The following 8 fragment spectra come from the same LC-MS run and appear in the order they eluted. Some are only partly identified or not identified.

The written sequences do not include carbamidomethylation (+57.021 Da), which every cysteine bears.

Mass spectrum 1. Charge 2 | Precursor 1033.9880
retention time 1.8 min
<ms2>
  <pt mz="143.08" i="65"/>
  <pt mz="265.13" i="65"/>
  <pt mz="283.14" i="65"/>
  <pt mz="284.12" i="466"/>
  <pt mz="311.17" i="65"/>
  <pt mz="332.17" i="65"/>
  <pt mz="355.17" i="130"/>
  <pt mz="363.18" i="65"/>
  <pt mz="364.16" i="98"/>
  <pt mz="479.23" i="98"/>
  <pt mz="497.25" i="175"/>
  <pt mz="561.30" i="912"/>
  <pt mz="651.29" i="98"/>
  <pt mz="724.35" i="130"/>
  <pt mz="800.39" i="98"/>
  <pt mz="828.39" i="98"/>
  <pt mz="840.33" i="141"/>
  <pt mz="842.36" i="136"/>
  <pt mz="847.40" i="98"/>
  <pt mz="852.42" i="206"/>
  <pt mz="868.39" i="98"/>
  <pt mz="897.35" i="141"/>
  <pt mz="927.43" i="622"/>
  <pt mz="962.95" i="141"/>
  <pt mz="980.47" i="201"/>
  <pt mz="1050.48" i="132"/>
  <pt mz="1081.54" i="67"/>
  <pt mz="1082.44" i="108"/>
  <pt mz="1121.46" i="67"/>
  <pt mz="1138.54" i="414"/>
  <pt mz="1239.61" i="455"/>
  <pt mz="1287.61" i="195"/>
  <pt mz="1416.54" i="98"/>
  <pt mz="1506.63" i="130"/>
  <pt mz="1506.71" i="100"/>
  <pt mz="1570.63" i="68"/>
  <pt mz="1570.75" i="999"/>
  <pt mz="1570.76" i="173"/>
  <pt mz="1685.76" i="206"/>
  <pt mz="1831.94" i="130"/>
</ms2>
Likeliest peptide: AAAPADPAYTGTGAGAYPTTDK
How sure: confident, 99%
Monoisotopic mass: 2065.9593 Da; Specificity: one end was not made by the enzyme
Interpreted peaks: 143.08 (b2+) | 284.12 (internal PAD) | 311.17 (b4+) | 355.17 (internal APAD) | 479.23 (b6-H2O+) | 561.30 (y5+) | 724.35 (y6+) | 800.39 (a9+) | 828.39 (b9+) | 852.42 (y8+) | 927.43 (y19++) | 962.95 (y20++) | 980.47 (y10+) | 1138.54 (y12+) | 1239.61 (y13+) | 1506.71 (b17+) | 1570.75 (y16+) | 1685.76 (y17+)

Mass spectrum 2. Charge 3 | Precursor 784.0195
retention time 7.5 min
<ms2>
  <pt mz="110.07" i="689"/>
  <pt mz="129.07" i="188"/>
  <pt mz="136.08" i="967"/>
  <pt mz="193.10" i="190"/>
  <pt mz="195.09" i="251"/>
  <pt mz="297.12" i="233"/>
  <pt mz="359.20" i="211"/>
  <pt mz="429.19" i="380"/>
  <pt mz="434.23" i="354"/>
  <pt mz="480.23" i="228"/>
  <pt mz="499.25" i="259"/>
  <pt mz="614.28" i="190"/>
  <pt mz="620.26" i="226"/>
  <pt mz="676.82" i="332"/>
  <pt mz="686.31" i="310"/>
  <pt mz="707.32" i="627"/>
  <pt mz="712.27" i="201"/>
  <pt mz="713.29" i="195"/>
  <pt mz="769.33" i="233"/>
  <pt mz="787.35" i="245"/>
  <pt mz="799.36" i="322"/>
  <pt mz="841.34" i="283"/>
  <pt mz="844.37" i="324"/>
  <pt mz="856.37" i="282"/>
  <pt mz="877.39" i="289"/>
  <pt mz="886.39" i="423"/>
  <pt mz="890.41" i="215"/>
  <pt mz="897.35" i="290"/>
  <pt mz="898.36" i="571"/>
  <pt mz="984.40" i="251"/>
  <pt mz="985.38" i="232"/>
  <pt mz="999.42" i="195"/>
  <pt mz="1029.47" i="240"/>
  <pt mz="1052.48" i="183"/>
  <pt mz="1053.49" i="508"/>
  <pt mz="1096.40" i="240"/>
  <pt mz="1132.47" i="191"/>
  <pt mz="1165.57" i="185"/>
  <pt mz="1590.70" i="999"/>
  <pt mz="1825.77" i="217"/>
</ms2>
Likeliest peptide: AEVEPDQSPVIAQSGGADAS(ph)PSR picked at isotope +2
How sure: fairly confident, 90%
Monoisotopic mass: 2347.0329 Da
Interpreted peaks: 359.20 (y3+) | 429.19 (b4+) | 499.25 (y5-H3PO4+) | 614.28 (y6-H3PO4+) | 712.27 (y6+) | 769.33 (b7+) | 799.36 (y9-H3PO4+) | 856.37 (b8+) | 886.39 (y10-H3PO4+) | 897.35 (y9+) | 1052.48 (b10+) | 1053.49 (b10+ isotope) | 1165.57 (b11+)

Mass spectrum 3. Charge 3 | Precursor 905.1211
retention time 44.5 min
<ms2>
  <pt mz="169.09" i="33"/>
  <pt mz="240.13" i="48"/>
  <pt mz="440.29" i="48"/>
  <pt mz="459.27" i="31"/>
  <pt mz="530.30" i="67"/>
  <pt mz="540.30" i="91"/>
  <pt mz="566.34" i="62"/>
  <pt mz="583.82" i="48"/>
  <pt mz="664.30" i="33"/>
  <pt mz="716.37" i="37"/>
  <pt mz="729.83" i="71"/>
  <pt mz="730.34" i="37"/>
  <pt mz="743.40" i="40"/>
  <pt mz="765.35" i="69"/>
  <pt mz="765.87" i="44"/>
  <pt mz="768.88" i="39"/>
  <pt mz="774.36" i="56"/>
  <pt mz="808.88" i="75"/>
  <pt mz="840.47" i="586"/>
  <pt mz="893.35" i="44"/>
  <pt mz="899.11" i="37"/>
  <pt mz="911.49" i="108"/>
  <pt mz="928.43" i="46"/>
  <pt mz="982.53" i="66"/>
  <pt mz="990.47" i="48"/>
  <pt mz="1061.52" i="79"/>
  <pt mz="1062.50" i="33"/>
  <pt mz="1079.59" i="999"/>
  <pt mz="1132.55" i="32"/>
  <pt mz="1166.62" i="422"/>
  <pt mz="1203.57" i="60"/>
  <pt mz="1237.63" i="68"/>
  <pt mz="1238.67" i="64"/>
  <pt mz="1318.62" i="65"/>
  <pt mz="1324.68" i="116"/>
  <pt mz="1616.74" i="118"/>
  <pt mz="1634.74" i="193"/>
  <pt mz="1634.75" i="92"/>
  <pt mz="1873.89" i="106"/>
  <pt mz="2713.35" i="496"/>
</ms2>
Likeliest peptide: LGLRGS(ph)PSAAAAADASASPAAPAAAAGGLGR
How sure: fairly confident, 85%
Alternative assignments: LGLRGSPS(ph)AAAAADASASPAAPAAAAGGLGR (doubtful, 10%)
Same sequence; the site is what is uncertain.
Monoisotopic mass: 2712.3345 Da
Interpreted peaks under the best match: 240.13 (internal PAA) | 440.29 (b4+) | 459.27 (y5+) | 530.30 (y6+) | 540.30 (y13++) | 566.34 (b6-H3PO4+) | 583.82 (y14++) | 729.83 (b16-H2O++) | 730.34 (b16-NH3++) | 765.35 (b17-H2O++) | 768.88 (b18-H3PO4++) | 774.36 (b17++) | 808.88 (b18-H2O++) | 840.47 (y10+) | 899.11 (p-H2O+++) | 911.49 (y11+) | 928.43 (b21-H2O++) | 982.53 (y12+) | 990.47 (b10+) | 1061.52 (b11+) | 1079.59 (y13+) | 1132.55 (b12+) | 1166.62 (y14+) | 1203.57 (b13+) | 1318.62 (b14+) | 1324.68 (y16+) | 1616.74 (b18-H2O+) | 1634.75 (b18+) | 1873.89 (b21+) | 2713.35 (p+)

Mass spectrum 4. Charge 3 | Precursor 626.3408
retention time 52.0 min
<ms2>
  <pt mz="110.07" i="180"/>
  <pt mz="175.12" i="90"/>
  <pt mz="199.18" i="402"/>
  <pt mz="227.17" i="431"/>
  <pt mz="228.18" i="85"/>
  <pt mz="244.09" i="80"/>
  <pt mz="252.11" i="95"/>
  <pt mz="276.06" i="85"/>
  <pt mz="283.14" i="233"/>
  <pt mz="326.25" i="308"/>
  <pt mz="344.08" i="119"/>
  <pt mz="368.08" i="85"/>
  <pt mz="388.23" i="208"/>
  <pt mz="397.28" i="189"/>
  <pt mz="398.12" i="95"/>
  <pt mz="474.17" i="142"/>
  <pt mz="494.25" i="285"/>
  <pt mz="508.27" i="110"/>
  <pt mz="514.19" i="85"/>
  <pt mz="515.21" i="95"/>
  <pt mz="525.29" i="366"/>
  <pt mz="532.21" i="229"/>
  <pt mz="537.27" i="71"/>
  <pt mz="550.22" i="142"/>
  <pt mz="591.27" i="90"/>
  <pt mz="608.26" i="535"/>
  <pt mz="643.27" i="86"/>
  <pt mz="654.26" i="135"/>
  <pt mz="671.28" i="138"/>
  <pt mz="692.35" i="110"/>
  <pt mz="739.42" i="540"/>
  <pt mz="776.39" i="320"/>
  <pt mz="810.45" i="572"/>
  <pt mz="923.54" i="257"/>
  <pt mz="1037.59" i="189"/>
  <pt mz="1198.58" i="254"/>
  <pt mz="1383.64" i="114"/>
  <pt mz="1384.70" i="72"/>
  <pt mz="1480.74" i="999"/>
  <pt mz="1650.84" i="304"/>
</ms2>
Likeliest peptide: LLVAPGQ(deam)CNLATIHNVR
How sure: tentative, 50%
Alternative assignments: LLVAPGQCN(deam)LATIHNVR (tentative, 45%)
Same sequence; the site is what is uncertain.
Interpreted peaks under the best match: 110.07 (immonium H) | 175.12 (y1+) | 199.18 (a2+) | 227.17 (b2+) | 252.11 (internal HN) | 326.25 (b3+) | 388.23 (y3+) | 397.28 (b4+) | 508.27 (y4-NH3+) | 525.29 (y4+) | 671.28 (internal PGQ(deam)CNL) | 692.35 (y12++) | 739.42 (y6+) | 776.39 (y14++) | 810.45 (y7+) | 923.54 (y8+) | 1037.59 (y9+) | 1480.74 (y13+) | 1650.84 (y15+)

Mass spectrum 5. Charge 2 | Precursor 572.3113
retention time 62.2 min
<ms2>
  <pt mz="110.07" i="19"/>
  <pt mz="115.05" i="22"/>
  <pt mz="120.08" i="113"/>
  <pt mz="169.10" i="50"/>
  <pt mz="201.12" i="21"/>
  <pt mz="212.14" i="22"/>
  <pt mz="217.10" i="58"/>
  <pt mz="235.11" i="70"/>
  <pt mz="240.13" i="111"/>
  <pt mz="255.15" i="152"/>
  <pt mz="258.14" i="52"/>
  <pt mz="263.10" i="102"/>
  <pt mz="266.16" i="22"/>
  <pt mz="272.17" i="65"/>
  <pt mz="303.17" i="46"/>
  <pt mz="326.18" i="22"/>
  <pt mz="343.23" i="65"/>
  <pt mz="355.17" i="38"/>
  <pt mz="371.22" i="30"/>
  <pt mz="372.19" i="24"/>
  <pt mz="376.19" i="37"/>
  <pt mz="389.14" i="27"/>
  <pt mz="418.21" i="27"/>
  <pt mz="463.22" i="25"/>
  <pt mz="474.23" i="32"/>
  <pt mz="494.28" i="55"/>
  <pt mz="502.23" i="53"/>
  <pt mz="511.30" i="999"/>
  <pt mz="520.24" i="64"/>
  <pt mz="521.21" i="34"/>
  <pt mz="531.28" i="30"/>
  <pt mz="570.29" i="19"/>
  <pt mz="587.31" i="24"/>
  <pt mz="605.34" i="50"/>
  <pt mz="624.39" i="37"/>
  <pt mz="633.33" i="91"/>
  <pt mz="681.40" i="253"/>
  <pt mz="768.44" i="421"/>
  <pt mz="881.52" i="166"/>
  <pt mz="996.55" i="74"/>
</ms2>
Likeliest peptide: FDLSGIPAAPR
How sure: confident, 99%
Monoisotopic mass: 1142.6084 Da
Interpreted peaks: 169.10 (internal PA) | 235.11 (a2+) | 240.13 (internal PAA) | 255.15 (y2-NH3+) | 258.14 (internal LSG) | 263.10 (b2+) | 272.17 (y2+) | 326.18 (y3-NH3+) | 376.19 (b3+) | 463.22 (b4+) | 494.28 (y5-NH3+) | 502.23 (b5-H2O+) | 511.30 (y5+) | 520.24 (b5+) | 633.33 (b6+) | 681.40 (y7+) | 768.44 (y8+) | 881.52 (y9+) | 996.55 (y10+)

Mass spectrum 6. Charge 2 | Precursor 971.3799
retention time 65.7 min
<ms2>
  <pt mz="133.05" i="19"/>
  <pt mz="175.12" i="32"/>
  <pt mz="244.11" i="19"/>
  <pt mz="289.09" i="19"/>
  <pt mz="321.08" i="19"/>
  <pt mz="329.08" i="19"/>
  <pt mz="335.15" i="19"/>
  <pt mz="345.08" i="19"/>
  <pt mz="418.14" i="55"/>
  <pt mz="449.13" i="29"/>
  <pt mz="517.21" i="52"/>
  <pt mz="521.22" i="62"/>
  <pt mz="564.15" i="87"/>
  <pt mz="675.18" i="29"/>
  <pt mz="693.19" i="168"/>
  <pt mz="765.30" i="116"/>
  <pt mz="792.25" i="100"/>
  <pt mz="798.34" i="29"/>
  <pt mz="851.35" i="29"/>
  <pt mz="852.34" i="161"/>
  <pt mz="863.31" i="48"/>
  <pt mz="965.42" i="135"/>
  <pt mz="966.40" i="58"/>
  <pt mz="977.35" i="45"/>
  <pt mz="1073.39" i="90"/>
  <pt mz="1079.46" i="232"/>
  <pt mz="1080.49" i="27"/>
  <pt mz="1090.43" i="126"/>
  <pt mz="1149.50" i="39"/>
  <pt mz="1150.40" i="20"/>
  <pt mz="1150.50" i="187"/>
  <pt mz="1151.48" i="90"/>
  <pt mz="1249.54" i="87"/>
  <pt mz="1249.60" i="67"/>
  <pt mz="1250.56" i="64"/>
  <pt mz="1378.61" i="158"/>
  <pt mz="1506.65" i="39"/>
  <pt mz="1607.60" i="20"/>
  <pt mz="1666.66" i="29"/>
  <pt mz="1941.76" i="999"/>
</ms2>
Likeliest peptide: DCCQEVANISN(deam)EWCR
How sure: fairly confident, 95%
Monoisotopic mass: 1940.7451 Da
Interpreted peaks: 175.12 (y1+) | 289.09 (internal CQ) | 335.15 (y2+) | 517.21 (internal CQEV) | 521.22 (y3+) | 564.15 (b4+) | 675.18 (b5-H2O+) | 693.19 (b5+) | 765.30 (y5+) | 792.25 (b6+) | 852.34 (y6+) | 863.31 (b7+) | 965.42 (y7+) | 977.35 (b8+) | 1073.39 (b9-NH3+) | 1079.46 (y8+) | 1090.43 (b9+) | 1150.50 (y9+) | 1249.54 (y10+) | 1378.61 (y11+) | 1506.65 (y12+) | 1607.60 (b13+) | 1666.66 (y13+)

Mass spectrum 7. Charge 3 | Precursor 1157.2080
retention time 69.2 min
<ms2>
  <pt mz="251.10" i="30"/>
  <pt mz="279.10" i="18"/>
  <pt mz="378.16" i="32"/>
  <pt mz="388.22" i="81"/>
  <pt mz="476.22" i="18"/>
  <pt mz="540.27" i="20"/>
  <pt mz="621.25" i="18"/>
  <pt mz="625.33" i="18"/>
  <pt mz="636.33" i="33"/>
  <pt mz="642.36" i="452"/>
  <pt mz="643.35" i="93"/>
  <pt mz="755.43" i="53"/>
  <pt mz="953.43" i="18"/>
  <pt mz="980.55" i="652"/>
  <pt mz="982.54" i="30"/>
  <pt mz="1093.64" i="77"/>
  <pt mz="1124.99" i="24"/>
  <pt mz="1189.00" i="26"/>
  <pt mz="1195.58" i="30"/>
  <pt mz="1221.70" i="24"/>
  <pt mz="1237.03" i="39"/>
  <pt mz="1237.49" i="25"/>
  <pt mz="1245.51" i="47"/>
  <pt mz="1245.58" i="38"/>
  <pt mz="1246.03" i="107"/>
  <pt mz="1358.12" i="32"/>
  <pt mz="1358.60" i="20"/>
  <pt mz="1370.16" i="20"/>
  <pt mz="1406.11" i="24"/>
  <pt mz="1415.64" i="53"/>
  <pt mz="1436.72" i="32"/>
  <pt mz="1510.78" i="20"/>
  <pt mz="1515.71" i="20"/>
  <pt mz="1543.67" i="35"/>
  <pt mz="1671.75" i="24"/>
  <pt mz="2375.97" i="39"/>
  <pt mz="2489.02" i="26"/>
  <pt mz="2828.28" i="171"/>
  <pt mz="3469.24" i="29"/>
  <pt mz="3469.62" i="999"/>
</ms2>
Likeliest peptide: SQM(ox)LQQSSCHVLQQQCCQ(deam)QLPQIPEQIR
How sure: tentative, 40%
Alternative assignments: SQM(ox)LQQSSCHVLQQQCCQ(deam)QLPQIPEQLR (tentative, 40%); SQM(ox)LQQSSCHVLQQQ(deam)CCQQLPQIPEQIR (doubtful, 5%)
Interpreted peaks under the best match: 476.22 (b4+) | 625.33 (y5-NH3+) | 642.36 (y5+) | 755.43 (y6+) | 980.55 (y8+) | 1093.64 (y9+) | 1189.00 (b19++) | 1221.70 (y10+) | 1237.03 (b20-NH3++) | 1406.11 (b23-NH3++) | 1415.64 (b12+) | 1510.78 (y12+) | 1515.71 (a13+) | 1543.67 (b13+) | 1671.75 (b14+) | 2828.28 (b23+) | 3469.62 (p+)

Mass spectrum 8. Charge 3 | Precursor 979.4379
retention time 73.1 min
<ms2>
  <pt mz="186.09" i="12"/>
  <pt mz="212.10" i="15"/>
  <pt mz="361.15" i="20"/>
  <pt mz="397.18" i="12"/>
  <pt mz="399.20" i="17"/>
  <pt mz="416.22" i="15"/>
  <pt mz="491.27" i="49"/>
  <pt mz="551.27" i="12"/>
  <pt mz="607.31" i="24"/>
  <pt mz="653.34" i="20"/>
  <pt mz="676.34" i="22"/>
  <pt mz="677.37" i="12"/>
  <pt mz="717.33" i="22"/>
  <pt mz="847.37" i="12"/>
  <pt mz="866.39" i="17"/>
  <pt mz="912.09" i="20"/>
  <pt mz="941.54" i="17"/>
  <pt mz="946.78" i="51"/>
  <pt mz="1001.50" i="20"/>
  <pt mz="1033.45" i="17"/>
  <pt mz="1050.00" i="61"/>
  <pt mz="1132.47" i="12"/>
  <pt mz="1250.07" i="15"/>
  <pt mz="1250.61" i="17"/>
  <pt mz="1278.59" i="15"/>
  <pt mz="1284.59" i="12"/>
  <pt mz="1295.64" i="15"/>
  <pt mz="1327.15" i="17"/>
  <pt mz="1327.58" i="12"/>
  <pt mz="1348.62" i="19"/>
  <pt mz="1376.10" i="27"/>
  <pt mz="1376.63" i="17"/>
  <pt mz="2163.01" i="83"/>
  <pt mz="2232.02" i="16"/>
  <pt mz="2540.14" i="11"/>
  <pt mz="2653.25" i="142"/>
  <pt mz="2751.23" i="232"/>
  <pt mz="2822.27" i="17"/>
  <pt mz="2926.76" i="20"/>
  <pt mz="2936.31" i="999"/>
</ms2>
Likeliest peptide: NAPGGPLS(ph)PGGFSVNRPGTGGMMPGM(ox)PGSR
How sure: tentative, 55%
Alternative assignments: NAPGGPLS(ph)PGGFSVNRPGTGGMMP(ox)GMPGSR (doubtful, 30%)
Same sequence; the site is what is uncertain.
Interpreted peaks under the best match: 212.10 (internal PGG) | 397.18 (b5+) | 399.20 (y4-NH3+) | 416.22 (y4+) | 653.34 (y7-CH4SO+) | 676.34 (b8-H3PO4+) | 717.33 (y7+) | 946.78 (p-H3PO4+++) | 1033.45 (y21++) | 1132.47 (b12+) | 1250.07 (y26-H3PO4++) | 1278.59 (y27-H3PO4++) | 1327.15 (y28-H3PO4++) | 1327.58 (y27++) | 1376.10 (y28++) | 2163.01 (y22+) | 2232.02 (y23-H3PO4+) | 2540.14 (y25+) | 2653.25 (y28-H3PO4+) | 2751.23 (y28+) | 2822.27 (y29+)

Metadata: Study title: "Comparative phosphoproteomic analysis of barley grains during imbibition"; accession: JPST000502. Enzymatic digestion was performed using trypsin. Recorded on TripleTOF 5600.